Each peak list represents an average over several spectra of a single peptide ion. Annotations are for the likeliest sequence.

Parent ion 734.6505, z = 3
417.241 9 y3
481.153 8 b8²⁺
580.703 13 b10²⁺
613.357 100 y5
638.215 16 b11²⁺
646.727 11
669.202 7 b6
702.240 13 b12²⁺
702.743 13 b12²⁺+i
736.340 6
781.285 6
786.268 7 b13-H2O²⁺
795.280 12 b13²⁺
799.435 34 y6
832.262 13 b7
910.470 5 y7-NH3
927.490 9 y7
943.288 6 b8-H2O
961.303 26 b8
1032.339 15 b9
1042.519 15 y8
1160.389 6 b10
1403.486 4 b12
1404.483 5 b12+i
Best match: EGHDDDYEAQDQWPVELR (prob. 99%)
Elemental formula: C94H132N26O36
Theoretical neutral mass: 2200.9298 Da
Backbone bonds with an ion: 9 of 17

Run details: Sample source (organism): Zea mays. Peptide fragmentation: CID.